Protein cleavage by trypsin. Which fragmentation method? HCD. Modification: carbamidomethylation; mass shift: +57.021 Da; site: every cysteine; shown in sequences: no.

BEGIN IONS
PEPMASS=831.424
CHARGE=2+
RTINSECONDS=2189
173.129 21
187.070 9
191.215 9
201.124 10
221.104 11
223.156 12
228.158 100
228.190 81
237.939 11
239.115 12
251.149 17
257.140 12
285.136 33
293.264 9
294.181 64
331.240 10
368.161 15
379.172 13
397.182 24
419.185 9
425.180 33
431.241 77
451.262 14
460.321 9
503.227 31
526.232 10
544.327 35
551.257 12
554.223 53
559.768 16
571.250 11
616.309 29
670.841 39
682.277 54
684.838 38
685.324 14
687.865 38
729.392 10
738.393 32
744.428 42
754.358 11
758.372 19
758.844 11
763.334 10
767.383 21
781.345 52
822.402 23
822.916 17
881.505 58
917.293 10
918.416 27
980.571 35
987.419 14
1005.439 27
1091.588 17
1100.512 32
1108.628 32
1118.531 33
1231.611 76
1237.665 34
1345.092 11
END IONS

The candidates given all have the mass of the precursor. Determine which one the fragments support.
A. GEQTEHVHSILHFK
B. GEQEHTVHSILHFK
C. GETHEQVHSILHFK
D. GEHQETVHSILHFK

Answer C: GETHEQVHSILHFK. Counting the matched b and y ions gives 19 for A, 19 for B, 23 for C and 19 for D.

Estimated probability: 0.99
Identified fragments: 173.129 [int SI-CO]; 187.070 [b2]; 201.124 [int SI]; 221.104 [int TH-H2O]; 223.156 [int LH-CO]; 239.115 [int TH]; 251.149 [int LH]; 257.140 [int HF-CO]; 285.136 [int HF]; 294.181 [y2]; 397.182 [a4]; 425.180 [b4]; 431.241 [y3]; 503.227 [b9++]; 544.327 [y4]; 551.257 [b10-NH3++]; 554.223 [b5]; 559.768 [b10++]; 616.309 [b11++]; 682.277 [b6]; 684.838 [b12++]; 687.865 [y11++]; 729.392 [y12-H2O++]; 738.393 [y12++]; 758.372 [b13++]; 763.334 [b7-H2O]; 781.345 [b7]; 822.916 [parent-NH3++]; 881.505 [y7]; 918.416 [b8]; 980.571 [y8]; 987.419 [b9-H2O]; 1005.439 [b9]; 1091.588 [y9-NH3]; 1100.512 [b10-H2O]; 1108.628 [y9]; 1118.531 [b10]; 1231.611 [b11]; 1237.665 [y10]